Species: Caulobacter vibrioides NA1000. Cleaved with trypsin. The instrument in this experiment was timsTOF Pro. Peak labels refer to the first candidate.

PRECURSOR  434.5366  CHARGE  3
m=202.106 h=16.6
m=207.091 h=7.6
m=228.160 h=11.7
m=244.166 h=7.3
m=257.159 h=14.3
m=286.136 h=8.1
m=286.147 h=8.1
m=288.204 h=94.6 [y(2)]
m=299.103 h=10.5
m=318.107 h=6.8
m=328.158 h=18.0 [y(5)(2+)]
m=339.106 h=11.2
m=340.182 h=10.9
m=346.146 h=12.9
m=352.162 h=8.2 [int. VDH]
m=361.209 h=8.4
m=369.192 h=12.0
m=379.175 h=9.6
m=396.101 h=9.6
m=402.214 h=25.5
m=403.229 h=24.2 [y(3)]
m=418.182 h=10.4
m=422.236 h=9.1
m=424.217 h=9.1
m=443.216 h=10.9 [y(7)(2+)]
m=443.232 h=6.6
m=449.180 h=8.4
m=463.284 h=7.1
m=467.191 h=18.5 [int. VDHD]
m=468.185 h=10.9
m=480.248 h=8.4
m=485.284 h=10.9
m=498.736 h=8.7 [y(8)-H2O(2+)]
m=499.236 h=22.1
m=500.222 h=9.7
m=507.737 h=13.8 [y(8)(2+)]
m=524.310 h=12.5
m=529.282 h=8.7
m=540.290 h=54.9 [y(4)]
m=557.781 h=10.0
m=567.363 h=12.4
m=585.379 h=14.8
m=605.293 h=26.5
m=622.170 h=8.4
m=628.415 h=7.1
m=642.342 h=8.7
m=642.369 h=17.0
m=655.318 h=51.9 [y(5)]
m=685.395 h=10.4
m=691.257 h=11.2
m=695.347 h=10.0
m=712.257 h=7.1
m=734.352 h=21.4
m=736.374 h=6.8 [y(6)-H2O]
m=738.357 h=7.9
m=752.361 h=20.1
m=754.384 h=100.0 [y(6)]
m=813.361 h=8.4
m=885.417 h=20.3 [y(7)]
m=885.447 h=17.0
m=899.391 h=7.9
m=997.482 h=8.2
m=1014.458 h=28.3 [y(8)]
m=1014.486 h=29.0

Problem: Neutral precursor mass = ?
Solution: 1300.588 Da, obtained as 3 × (m/z − 1.00728).

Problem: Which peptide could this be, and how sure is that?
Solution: {"MGVEMVDHDLR": "confident"}

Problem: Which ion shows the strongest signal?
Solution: m/z 754.384 is identified as y(6), representing the last 6 residues (VDHDLR), charge 1+.

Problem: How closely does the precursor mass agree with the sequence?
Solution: A theoretical m/z of 434.5374 puts the error at -1.9 ppm.